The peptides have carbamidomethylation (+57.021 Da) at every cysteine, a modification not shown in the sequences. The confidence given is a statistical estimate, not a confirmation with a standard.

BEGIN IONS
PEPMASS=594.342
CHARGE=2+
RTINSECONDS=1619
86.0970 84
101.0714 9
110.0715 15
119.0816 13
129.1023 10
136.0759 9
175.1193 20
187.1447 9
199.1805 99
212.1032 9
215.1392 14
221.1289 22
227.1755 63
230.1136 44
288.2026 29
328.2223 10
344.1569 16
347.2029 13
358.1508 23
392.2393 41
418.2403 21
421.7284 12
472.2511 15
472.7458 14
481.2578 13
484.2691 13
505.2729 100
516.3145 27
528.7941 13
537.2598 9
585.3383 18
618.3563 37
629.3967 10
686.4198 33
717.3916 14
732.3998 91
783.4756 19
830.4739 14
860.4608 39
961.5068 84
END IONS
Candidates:
- LLTQNISAATR (0.99)
Elemental formula: C50H90N16O17
Theoretical neutral mass: 1186.6670 Da
Explained intensity: 74%
Bonds covered: 8 of 10
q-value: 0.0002
Protein: Prefoldin subunit 3 (PSYICH_LOCUS14554, A0A9P0D579)
Neutral mass: 1186.669 Da
Peak labels:
175.1193  y1
347.2029  y3
418.2403  y4
505.2729  y5
618.3563  y6
732.3998  y7
860.4608  y8
961.5068  y9
481.2578  y9 2+
227.1755  b2
328.2223  b3
421.7284  y8-H2O 2+
472.2511  y9-H2O 2+
472.7458  y9-NH3 2+
528.7941  y10-H2O 2+
199.1805  a2
585.3383  parent-H2O 2+
187.1447  internal LT-CO
212.1032  internal TQ-H2O
215.1392  internal LT
230.1136  internal TQ
344.1569  internal TQN
86.0970  Imm-L/I
101.0714  Imm-Q

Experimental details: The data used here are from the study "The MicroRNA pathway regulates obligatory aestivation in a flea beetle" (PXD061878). Species sampled: Psylliodes chrysocephalus. Sample details: material: whole body, adult females (pool of 4). The protein sample was treated with trypsin for digestion. Spectra were acquired by HCD fragmentation; the instrument was Q Exactive.